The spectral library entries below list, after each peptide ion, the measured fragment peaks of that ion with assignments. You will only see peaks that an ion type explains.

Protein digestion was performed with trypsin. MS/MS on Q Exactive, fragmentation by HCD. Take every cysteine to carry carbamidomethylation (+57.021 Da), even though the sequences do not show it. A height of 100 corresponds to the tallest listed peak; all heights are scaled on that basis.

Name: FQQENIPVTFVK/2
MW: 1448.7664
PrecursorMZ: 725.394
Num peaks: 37
120.081 100 Imm-F
129.102 8 y1-H2O
130.086 7 y1-NH3
147.113 14 y1
169.133 5 internal-PV-CO
197.129 5 internal-PV
240.097 8 internal-QE-H2O
244.093 3 internal-EN
246.180 8 y2
248.139 3 a2
249.123 5 internal-TF
257.123 5 internal-QQ
258.109 5 internal-QE
259.107 15 b2-NH3
276.131 28 b2
280.164 7 internal-PVT-H2O
298.175 11 internal-PVT
357.177 3 internal-ENI
372.149 8 internal-QEN
387.167 3 b3-NH3
393.249 10 y3
404.193 4 b3
445.244 13 internal-PVTF
485.235 3 internal-QENI
494.296 19 y4
544.314 8 internal-PVTFV
578.820 5 y10-H2O 2+
642.851 3 y11-H2O 2+
690.417 66 y6
760.361 3 b6
803.502 6 y7
917.544 9 y8
1028.567 3 y9-H2O
1046.583 8 y9
1156.633 3 y10-H2O
1157.618 8 y10-NH3
1174.640 8 y10
Certainty: 0.99

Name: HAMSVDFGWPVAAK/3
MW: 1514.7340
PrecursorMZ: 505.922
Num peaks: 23
110.071 21 Imm-H
120.081 96 Imm-F
129.102 18 y1-H2O
130.086 9 y1-NH3
147.113 17 y1
159.092 100 Imm-W
181.108 11 a2
201.123 8 y2-NH3
209.103 34 b2
218.149 12 y2
268.166 26 internal-PVA
289.187 25 y3
322.133 13 b3-H2O
339.202 16 internal-PVAA
340.144 7 b3
409.164 13 b4-H2O
427.174 9 b4
485.307 64 y5
508.238 10 b5-H2O
641.269 33 b6
671.389 7 y6
728.408 13 y7
845.362 10 b8
Certainty: 0.99

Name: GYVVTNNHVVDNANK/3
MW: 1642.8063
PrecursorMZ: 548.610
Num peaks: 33
110.072 6 Imm-H
129.102 31 y1-H2O
130.086 8 y1-NH3
136.075 59 Imm-Y
147.113 8 y1
171.148 18 internal-VV-CO
173.129 4 internal-VT-CO
186.087 2 internal-NA
193.097 100 a2
199.144 7 internal-VV
201.122 4 internal-VT
216.097 3 internal-TN
221.091 42 b2
244.128 7 y2-NH3
261.154 11 y2
320.160 10 b3
332.192 3 y3
446.235 9 y4
467.202 3 internal-TNNH
554.266 3 y10-NH3 2+
561.261 7 y5
562.770 4 y10 2+
604.782 6 y11-NH3 2+
613.298 14 y11 2+
653.830 3 y12-H2O 2+
654.320 3 y12-NH3 2+
654.823 4 y12-NH3 2+ isotope
660.330 12 y6
712.365 3 y13 2+
759.393 12 y7
879.427 4 y8-NH3
896.456 6 y8
1225.589 3 y11
Certainty: 0.99

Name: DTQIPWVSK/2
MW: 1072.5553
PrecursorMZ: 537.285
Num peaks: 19
129.102 18 y1-H2O
130.086 6 y1-NH3
147.113 15 y1
159.091 12 Imm-W
189.087 30 a2
199.071 43 b2-H2O
217.081 16 b2
234.144 26 y2
308.675 11 y5 2+
327.129 38 b3-H2O
333.212 26 y3
345.139 17 b3
383.207 30 internal-PWV
420.241 6 y7-H2O 2+
470.236 9 internal-PWVS
519.295 13 y4
616.344 100 y5
729.429 22 y6
840.460 10 y7-NH3
Certainty: 0.99

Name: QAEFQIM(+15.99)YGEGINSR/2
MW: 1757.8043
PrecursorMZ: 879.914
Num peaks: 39
120.081 100 Imm-F
172.108 35 a2
175.119 16 y1
182.093 36 b2-H2O
183.076 26 b2-NH3
200.103 51 b2
249.124 10 internal-EF-CO
259.107 16 internal-EF-H2O
262.150 15 y2
276.134 60 internal-FQ
277.117 14 internal-EF
311.135 29 b3-H2O
312.117 40 b3-NH3
329.145 70 b3
376.191 34 y3
387.166 20 internal-EFQ-H2O
405.174 13 internal-EFQ
458.203 20 b4-H2O
459.188 33 b4-NH3
476.214 19 b4
546.300 63 y5
586.259 23 b5-H2O
587.247 31 b5-NH3
604.274 11 b5
675.344 11 y6
699.332 16 b6-H2O
732.361 94 y7
870.898 21 precursor-H2O 2+
895.422 89 y8
978.463 87 y9-CH4SO
1042.463 77 y9
1091.544 69 y10-CH4SO
1155.542 44 y10
1219.605 35 y11-CH4SO
1266.589 10 y11-NH3
1283.596 24 y11
1366.668 25 y12-CH4SO
1430.692 14 y12
1495.721 13 y13-CH4SO
Certainty: 0.99